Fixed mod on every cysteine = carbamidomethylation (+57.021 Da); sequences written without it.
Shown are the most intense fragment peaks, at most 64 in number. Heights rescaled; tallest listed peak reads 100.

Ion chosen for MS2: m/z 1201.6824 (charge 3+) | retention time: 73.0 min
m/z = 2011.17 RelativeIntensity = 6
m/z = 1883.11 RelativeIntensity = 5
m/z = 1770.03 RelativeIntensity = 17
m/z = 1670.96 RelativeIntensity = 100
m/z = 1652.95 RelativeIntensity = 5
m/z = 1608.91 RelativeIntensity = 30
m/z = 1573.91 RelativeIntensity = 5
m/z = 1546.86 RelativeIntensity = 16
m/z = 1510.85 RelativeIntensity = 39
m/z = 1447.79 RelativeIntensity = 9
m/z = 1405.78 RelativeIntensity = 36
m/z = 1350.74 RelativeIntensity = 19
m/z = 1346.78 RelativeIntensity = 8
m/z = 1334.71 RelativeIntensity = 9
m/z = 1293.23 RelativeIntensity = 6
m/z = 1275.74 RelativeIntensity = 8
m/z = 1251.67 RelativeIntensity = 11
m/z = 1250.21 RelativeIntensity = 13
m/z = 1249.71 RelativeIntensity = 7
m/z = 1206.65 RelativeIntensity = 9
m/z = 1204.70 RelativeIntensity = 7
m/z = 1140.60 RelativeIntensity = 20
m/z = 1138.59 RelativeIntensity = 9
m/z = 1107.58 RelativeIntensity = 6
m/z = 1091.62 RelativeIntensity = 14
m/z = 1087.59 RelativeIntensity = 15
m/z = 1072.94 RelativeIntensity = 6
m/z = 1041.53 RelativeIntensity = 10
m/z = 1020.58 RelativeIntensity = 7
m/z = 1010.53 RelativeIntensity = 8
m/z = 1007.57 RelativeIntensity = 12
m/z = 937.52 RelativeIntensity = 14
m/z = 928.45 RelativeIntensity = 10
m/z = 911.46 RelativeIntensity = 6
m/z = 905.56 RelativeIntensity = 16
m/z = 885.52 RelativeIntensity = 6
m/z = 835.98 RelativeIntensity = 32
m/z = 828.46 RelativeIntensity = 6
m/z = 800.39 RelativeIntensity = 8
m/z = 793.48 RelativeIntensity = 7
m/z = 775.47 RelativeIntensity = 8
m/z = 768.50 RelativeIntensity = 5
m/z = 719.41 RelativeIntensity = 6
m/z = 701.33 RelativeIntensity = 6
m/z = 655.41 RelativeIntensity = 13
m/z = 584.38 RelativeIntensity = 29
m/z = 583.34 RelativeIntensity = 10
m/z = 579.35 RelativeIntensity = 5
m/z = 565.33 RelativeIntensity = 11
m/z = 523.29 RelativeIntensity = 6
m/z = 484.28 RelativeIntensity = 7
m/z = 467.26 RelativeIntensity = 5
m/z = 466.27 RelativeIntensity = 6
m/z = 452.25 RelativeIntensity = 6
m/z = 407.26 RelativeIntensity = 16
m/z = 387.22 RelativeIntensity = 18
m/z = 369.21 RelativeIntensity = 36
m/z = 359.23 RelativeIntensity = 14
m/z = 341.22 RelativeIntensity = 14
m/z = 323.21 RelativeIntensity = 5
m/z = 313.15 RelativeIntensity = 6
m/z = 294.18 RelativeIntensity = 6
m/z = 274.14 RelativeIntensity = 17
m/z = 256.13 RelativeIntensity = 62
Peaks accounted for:
* 1670.96 = y18
* 256.13 = b3-H2O
* 1510.85 = y30^2
* 1405.78 = y28^2
* 369.21 = b4-H2O
* 835.98 = y18^2
* 1608.91 = y32^2
* 584.38 = y6
* 387.22 = b4
* 274.14 = b3
* 1770.03 = y19
* 905.56 = y9
* 407.26 = IPVP internal
* 1091.62 = y11
* 359.23 = a4
* 341.22 = VQI internal
* 655.41 = y7
* 1250.21 = y25^2 13C
* 565.33 = b6-H2O
* 583.34 = b6
* 1346.78 = y14
* 1275.74 = y13
* 775.47 = b8-H2O
* 1020.58 = y10
* 1249.71 = y25^2
* 484.28 = b5
* 1204.70 = y12
* 793.48 = b8
* 885.52 = y19^2
* 466.27 = b5-H2O
* 523.29 = PLPQS internal
* 294.18 = PVP internal
* 2011.17 = y21
* 313.15 = PQS internal
* 701.33 = PQSPYQ internal
* 1293.23 = y26^2
* 1883.11 = y20
* 467.26 = PGGLAA internal
* 768.50 = y8
* 1652.95 = y18-H2O
* 1573.91 = y17
Best match: ATTIPVPLPQSPYQVQIVPGGLAAIADHLAPLGLGK - 99%
Modifications: none
Molecular formula: C167H272N42O46
Matched intensity: 75%
Bond coverage: 21 of 35
Source protein: 3-dehydroquinate synthase (aroB, P73997)
Position in protein: 2-37
Measured neutral mass: 3602.025 Da
Order not shown by the fragments: A1-T3, P7-L8, P9-Q10, P12-V15, G20-L22, P31-K36

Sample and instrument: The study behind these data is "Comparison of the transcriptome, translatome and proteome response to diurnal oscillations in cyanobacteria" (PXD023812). Sample organism: Synechocystis sp. PCC 6803 substr. GT-I. Experimental condition: strain: PCC 6803 substrain GT-I; material: cells; medium: BG-11; setting: turbidostat photobioreactor, artificial day-night light regime, 7% CO2. Protein digestion was performed with trypsin. MS2 spectra: HCD, acquired on Q Exactive HF.